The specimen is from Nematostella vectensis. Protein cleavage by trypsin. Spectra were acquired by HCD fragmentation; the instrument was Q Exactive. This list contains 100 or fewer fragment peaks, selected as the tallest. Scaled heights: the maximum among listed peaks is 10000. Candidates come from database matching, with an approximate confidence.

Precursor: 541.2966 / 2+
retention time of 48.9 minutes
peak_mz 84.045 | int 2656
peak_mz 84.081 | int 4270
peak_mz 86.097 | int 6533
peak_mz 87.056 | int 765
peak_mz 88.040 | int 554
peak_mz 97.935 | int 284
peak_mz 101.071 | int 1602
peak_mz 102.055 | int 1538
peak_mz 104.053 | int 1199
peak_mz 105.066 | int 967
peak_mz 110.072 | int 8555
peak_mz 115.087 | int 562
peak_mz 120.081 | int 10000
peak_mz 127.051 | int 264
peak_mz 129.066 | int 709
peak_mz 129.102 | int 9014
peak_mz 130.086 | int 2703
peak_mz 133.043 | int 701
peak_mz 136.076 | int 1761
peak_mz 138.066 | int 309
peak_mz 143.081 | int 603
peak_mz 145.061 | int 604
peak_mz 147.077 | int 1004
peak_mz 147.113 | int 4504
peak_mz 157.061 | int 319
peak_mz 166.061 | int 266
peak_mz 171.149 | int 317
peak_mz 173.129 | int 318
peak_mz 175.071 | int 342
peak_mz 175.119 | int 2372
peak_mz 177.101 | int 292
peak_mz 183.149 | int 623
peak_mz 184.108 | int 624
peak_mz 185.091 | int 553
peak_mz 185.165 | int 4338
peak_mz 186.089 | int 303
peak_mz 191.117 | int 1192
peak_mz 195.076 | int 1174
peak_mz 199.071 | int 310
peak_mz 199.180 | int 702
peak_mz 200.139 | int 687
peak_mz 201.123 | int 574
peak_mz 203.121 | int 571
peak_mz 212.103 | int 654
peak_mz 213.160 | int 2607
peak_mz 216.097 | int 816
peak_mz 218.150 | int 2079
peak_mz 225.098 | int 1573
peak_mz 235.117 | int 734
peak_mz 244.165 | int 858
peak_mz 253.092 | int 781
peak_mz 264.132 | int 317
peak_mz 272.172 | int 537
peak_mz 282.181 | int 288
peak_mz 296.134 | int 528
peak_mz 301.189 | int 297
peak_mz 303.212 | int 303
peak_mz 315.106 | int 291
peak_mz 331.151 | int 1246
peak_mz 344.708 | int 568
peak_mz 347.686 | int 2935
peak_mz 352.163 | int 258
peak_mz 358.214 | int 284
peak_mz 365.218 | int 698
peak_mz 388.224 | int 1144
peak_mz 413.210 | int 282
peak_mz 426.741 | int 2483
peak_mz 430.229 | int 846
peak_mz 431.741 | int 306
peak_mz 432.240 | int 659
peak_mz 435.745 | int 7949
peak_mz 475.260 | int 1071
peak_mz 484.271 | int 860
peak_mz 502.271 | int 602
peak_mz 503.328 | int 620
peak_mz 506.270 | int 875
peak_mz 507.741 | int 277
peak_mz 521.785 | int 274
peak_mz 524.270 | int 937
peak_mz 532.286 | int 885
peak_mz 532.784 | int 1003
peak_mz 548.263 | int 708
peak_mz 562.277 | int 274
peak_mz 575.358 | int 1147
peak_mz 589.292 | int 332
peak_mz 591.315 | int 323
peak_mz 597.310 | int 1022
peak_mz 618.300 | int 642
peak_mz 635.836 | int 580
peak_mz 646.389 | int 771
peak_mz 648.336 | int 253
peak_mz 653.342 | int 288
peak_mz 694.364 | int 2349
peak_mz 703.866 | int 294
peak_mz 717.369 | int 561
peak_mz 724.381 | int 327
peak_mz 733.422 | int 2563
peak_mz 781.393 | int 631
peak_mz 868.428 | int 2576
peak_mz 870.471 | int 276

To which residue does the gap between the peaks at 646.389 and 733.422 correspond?
Gap of 87.033 observed, consistent with residue mass 87.032 for serine (S).

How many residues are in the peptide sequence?
Length: 10 residues.

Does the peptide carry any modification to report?
None.

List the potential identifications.
NPHSAPLFAK
Confidence: probable, 90%

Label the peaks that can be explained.
120.081	Imm-F
129.102	y1-H2O
110.072	Imm-H
435.745	y8^2
86.097	Imm-L/I
147.113	y1
84.081	Imm-K-NH3
130.086	y1-NH3
733.422	y7
426.741	y8-H2O^2
218.150	y2
225.098	int HS
331.151	b3-H2O
195.076	b2-NH3
575.358	y5
475.260	y9-H2O^2
532.784	precursor-NH3^2
532.286	precursor-H2O^2
484.271	y9^2
646.389	y6
87.056	a1
235.117	int PH
365.218	y3
200.139	y2-H2O
212.103	b2
184.108	a2
201.123	y2-NH3
717.369	b7
296.134	int HSA
282.181	int APL
358.214	y7-H2O^2

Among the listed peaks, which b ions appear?
b2 and b7.

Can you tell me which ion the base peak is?
The identity of the m/z 120.081 peak is Imm-F: the immonium ion of phenylalanine.